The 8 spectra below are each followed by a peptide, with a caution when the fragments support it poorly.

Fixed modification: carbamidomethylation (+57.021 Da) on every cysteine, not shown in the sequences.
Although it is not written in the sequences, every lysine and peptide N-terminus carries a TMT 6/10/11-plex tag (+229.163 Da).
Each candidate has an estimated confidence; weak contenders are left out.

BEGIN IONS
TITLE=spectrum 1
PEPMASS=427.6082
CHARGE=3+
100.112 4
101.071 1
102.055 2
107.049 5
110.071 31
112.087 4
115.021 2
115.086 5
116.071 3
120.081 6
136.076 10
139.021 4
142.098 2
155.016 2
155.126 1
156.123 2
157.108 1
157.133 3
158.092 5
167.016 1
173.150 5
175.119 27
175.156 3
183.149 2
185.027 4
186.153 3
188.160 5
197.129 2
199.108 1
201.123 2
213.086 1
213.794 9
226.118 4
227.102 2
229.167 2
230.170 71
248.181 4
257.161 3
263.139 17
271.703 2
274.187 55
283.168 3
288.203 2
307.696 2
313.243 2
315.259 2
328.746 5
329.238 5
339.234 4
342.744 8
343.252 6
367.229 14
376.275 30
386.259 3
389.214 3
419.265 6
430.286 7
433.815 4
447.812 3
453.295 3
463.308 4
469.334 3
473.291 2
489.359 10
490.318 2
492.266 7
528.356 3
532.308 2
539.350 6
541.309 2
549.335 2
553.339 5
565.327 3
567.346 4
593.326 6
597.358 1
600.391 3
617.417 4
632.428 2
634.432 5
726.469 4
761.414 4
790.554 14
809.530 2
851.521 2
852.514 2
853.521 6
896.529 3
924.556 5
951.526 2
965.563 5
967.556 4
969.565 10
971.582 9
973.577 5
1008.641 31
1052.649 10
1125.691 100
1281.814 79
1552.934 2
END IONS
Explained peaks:
101.07 imm Q
110.07 imm H
230.17 whole tag
315.26 a1
343.25 b1
376.28 y1
430.29 b2
489.36 y2
539.35 a3
549.34 b3-H2O
567.35 b3
600.39 y3-NH3
617.42 y3
851.52 y5
Suggested sequence: ISHPQIK
Confidence: 80%
Could also be: none of these, probability 20%

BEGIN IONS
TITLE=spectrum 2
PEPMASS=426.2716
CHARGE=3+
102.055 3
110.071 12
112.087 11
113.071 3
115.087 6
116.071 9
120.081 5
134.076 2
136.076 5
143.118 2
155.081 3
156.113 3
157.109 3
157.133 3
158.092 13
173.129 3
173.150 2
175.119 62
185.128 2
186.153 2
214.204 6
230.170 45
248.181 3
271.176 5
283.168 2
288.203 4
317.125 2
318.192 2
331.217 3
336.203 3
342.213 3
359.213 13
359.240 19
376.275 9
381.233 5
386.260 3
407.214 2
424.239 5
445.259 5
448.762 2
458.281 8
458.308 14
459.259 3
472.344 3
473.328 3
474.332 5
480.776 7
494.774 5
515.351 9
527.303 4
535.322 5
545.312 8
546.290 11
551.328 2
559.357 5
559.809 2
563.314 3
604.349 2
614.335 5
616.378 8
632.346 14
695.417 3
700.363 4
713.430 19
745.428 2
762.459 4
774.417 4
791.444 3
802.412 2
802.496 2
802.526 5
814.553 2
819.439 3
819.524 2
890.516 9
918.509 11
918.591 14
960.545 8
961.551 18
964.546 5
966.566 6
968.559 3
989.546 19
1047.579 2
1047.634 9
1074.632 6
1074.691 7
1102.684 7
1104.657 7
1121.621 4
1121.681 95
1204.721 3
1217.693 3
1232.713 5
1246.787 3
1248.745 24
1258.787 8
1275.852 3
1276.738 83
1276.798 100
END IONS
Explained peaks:
102.06 imm E
112.09 imm R-NH3
157.11 y1-H2O
158.09 y1-NH3
175.12 y1
230.17 whole tag
271.18 y2-NH3
288.20 y2
331.22 a1
359.21 b1
458.28 b2
527.30 b3-H2O
545.31 b3
604.35 a4
614.34 b4-H2O
632.35 b4
802.50 y5-NH3
819.52 y5
918.59 y6
1074.69 a6
1102.68 b6
1276.80 prec
Suggested sequence: EVSSKLR
Confidence: 90%
Precursor error: +1.0 ppm; Stretches of unproven order: none

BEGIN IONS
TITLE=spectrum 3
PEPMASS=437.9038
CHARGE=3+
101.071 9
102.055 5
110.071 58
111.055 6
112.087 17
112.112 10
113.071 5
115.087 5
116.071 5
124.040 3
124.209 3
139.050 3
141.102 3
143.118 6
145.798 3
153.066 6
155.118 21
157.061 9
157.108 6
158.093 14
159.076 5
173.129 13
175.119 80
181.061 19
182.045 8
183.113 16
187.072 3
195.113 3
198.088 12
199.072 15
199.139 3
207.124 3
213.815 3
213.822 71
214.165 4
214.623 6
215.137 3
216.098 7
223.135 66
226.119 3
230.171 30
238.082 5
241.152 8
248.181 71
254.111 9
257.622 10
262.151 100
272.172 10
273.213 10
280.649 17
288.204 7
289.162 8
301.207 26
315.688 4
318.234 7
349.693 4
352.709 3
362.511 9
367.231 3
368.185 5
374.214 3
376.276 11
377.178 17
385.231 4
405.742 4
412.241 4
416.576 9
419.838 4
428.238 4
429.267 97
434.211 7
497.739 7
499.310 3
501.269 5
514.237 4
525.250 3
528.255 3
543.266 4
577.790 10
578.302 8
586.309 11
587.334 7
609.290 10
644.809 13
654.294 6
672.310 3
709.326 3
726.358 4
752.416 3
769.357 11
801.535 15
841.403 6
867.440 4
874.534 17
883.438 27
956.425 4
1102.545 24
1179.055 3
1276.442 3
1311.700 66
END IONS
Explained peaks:
101.07 imm Q
102.06 imm E
112.09 imm R-NH3
157.11 y1-H2O
158.09 y1-NH3
175.12 y1
214.62 y3-NH3++
223.14 y3++
230.17 whole tag
273.21 a1
280.65 y4++
301.21 b1
412.24 b2-NH3
428.24 y3-NH3
429.27 b2
497.74 y8-NH3++
543.27 y4-NH3
672.31 y5-NH3
709.33 internal PPEDNR
752.42 b5
769.36 y6-NH3
867.44 b6
883.44 y7
1311.70 prec
Suggested sequence: AQPPEDNRR
Confidence: 75%
Could also be: none of these, probability 25%

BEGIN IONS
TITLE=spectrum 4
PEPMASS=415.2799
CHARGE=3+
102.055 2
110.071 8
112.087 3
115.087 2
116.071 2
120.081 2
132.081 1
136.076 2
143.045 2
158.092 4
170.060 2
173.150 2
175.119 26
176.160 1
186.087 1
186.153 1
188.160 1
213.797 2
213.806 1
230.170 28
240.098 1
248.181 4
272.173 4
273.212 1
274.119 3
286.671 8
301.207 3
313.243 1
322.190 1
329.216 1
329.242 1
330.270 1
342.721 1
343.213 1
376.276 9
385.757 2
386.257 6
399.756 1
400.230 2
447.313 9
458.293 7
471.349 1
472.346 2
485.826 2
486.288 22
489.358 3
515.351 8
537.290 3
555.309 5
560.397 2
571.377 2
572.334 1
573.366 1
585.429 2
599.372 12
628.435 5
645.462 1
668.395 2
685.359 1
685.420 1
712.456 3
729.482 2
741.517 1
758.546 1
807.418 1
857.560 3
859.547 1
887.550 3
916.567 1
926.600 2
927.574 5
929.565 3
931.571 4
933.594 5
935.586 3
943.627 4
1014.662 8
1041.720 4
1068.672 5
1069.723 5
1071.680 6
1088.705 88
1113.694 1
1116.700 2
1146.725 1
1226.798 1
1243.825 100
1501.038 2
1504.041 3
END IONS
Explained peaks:
112.09 imm R-NH3
158.09 y1-NH3
175.12 y1
230.17 whole tag
273.21 a1
301.21 b1
458.29 a3
486.29 b3
515.35 y2-NH3
571.38 a4
599.37 b4
628.44 y3-NH3
645.46 y3
712.46 b5
741.52 y4-NH3
758.55 y4
926.60 y6-NH3
943.63 y6
1041.72 a6
1069.72 b6
1243.83 prec
Suggested sequence: ANALIKR
Confidence: 60%
Could also be: none of these, probability 40%

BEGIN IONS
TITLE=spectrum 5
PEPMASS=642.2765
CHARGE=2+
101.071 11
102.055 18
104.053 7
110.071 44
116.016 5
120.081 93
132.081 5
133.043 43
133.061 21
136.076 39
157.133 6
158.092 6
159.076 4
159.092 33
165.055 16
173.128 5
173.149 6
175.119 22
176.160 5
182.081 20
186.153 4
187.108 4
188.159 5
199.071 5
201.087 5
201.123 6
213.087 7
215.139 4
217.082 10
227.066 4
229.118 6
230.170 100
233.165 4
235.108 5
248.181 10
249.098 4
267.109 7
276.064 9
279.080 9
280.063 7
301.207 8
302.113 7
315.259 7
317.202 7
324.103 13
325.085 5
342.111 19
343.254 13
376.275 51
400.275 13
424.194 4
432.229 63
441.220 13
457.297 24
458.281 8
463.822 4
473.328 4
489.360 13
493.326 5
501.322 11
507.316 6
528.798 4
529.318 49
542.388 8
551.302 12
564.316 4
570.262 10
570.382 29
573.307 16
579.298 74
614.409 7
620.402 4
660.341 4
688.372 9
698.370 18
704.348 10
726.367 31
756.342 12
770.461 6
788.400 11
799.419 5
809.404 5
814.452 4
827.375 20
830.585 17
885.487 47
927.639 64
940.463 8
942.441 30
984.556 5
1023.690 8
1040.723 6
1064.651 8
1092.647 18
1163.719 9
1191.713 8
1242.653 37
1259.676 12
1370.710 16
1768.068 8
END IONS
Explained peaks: none made
Suggested sequence: unidentified

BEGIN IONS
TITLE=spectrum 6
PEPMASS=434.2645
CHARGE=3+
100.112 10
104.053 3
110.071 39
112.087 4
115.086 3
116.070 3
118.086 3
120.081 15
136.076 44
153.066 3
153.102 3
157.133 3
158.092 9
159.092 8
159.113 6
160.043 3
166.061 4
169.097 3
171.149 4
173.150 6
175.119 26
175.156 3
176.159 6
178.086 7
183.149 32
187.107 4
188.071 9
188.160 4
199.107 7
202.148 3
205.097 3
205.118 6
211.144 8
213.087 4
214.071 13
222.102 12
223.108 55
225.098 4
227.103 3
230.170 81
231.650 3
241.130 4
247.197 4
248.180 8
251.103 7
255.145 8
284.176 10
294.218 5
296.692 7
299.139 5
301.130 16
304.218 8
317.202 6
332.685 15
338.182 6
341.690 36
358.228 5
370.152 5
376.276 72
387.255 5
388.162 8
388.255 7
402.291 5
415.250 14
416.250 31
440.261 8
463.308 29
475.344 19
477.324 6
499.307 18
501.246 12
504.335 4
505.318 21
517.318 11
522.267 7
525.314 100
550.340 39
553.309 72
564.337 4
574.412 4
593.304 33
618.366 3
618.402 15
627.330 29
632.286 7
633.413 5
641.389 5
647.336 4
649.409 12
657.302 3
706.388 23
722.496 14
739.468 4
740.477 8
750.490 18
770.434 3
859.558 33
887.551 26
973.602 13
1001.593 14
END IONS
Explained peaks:
110.07 imm H
159.09 imm W
230.17 whole tag
376.28 y1
388.26 a1
416.25 b1
463.31 y2
525.31 a2
550.34 y3
553.31 b2
649.41 y4
Suggested sequence: WHVVSSK
Confidence: 90%
Precursor error: +0.9 ppm; Stretches of unproven order: none

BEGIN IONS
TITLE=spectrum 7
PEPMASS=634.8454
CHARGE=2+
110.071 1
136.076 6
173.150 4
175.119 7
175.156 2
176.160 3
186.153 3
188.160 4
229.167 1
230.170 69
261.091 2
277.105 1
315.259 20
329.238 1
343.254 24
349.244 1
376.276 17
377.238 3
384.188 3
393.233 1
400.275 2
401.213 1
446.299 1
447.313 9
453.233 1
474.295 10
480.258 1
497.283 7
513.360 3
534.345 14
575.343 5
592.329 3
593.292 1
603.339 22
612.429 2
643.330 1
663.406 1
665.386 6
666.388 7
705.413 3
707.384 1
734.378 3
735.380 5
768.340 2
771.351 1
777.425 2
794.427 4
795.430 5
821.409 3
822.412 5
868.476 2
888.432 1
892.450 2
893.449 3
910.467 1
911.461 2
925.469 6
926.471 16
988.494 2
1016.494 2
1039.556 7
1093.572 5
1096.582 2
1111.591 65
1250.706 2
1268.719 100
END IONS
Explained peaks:
136.08 imm Y
175.12 y1
230.17 whole tag
349.24 a1
377.24 b1
384.19 y3-NH3
401.21 y3
592.33 b3
705.41 b4
868.48 b5
892.45 y7
Suggested sequence: FSQLYPER
Confidence: 35%
Could also be: none of these, probability 65%

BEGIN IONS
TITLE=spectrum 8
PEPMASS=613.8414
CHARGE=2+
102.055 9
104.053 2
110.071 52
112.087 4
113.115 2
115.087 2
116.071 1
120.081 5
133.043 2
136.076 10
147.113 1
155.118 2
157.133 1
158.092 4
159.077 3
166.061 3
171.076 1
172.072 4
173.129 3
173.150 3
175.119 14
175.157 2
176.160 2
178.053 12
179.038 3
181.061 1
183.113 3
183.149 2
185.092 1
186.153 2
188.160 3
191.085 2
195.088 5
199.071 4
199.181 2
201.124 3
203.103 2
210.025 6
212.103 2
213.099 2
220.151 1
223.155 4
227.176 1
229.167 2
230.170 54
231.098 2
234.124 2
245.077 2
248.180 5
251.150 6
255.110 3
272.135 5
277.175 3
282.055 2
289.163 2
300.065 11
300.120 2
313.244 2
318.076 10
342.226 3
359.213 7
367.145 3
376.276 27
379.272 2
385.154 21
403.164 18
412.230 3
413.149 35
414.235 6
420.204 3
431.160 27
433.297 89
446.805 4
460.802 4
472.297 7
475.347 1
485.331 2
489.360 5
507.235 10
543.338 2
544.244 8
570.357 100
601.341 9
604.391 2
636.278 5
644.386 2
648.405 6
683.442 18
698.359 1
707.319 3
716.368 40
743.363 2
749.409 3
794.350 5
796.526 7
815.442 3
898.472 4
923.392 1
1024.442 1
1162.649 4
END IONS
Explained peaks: none made
Suggested sequence: not identified

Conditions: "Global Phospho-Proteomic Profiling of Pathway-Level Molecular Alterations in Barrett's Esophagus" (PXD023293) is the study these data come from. Derived from Homo sapiens. Protease for the digest: trypsin. Acquisition instrument: Q Exactive HF-X. Fragments with a clear isotope pattern were recalculated as singly charged ions.